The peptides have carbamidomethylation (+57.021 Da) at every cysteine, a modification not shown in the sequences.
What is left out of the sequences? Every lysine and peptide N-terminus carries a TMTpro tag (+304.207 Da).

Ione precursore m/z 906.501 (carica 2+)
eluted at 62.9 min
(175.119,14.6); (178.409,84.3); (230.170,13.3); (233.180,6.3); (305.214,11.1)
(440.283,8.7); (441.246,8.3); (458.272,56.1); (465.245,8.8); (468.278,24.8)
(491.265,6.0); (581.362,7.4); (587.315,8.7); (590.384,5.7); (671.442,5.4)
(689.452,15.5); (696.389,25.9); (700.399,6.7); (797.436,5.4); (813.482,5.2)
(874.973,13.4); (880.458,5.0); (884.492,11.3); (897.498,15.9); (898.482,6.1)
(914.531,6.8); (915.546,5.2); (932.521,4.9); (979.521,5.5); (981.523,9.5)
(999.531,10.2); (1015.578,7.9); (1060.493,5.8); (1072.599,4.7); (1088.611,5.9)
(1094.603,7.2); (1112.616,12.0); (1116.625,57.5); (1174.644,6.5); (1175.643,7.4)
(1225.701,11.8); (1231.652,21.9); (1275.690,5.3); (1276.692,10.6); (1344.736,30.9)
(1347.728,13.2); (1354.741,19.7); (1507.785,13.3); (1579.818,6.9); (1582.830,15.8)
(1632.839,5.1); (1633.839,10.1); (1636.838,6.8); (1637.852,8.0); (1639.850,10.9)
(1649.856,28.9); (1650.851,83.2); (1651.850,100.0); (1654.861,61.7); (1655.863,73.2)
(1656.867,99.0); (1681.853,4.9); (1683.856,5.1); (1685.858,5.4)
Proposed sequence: YLDTTTLIEPVSR (0.90)
Calculated mass: 1811.0001 Da; Explained intensity: 34%; Bond coverage: 10 of 12; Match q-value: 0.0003; Protein match: Adapter molecule crk (CRK, P46108); Neutral mass: 1810.987 Da; Order not shown by the fragments: P10-S12
Fragment annotation:
y1	175.119
y4	458.272
y5	587.315
y6	700.399
y7	813.482
y8	914.531
y9	1015.578
y10	1116.625
y11	1231.652
y12	1344.736
b1	468.278
b2	581.362
b3	696.389
b4	797.436
b5	898.482
b6	999.531
b7	1112.616
b8	1225.701
b9	1354.741
y4-NH3	441.246
b6-H2O	981.523
b7-H2O	1094.603
a1	440.283
precursor-H2O 2+	897.498
tag ion	305.214

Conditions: The sample under study is from Homo sapiens. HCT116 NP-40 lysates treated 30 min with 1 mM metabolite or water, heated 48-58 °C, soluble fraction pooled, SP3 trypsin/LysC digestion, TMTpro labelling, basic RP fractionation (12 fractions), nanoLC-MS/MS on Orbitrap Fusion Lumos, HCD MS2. Conditions of this sample: strain: HCT116; material: cell lysate; extract: soluble fraction after 48-58 °C heat gradient; multiplexed treatments: water control, O-acetyl-ADP-ribose, ADP-ribose, nicotinamide, NAD, AMP (1 mM each). The digestion used trypsin. Fragment spectra were generated by HCD and measured on Orbitrap Fusion Lumos.